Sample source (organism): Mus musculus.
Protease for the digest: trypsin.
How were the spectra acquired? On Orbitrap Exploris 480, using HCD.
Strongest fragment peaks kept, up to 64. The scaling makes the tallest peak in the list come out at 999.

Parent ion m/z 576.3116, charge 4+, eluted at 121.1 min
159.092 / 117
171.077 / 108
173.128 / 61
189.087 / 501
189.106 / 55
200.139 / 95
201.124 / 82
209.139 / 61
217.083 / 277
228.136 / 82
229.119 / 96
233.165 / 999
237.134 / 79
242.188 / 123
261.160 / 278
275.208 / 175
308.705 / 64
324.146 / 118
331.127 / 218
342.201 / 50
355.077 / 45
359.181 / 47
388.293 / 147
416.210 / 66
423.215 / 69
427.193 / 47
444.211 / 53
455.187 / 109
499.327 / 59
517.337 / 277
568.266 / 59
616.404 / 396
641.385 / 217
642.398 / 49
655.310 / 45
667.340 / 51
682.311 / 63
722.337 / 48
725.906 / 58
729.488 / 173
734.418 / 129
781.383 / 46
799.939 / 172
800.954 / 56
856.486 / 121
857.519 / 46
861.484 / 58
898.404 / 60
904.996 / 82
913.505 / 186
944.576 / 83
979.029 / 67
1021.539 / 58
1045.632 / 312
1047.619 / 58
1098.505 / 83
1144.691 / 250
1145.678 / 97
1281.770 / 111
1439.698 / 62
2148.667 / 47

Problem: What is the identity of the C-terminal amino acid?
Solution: Lysine, K.

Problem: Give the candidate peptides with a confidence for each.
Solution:
1. FLSENLMWHVTSQIVELKK | high, 99%

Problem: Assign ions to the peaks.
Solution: 159.092 -> Imm-W; 171.077 -> internal TS-H2O; 173.128 -> internal LS-CO; 189.087 -> internal TS; 200.139 -> internal NL-CO; 201.124 -> internal LS; 209.139 -> internal HV-CO; 217.083 -> internal SE; 228.136 -> internal NL; 229.119 -> internal VE; 233.165 -> a2; 237.134 -> internal HV; 242.188 -> internal LK; 261.160 -> b2; 275.208 -> y2; 308.705 -> y5²⁺; 324.146 -> internal WH; 331.127 -> internal SEN; 342.201 -> internal IVE; 388.293 -> y3; 423.215 -> internal WHV; 444.211 -> internal LSEN; 455.187 -> internal MWH; 499.327 -> y4-H2O; 517.337 -> y4; 616.404 -> y5; 641.385 -> y11²⁺; 725.906 -> y12-NH3²⁺; 729.488 -> y6; 734.418 -> y12²⁺; 799.939 -> y13²⁺; 856.486 -> y14²⁺; 904.996 -> y15-NH3²⁺; 913.505 -> y15²⁺; 944.576 -> y8; 1021.539 -> y17²⁺; 1045.632 -> y9; 1144.691 -> y10; 1281.770 -> y11

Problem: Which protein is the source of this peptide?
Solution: Nck-associated protein 1-like (Nckap1l, Q8K1X4), residues 851 to 869.

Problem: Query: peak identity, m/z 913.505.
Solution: The peak at m/z 913.505 comes from y15²⁺, that is, the last 15 residues (NLMWHVTSQIVELKK), charge 2+.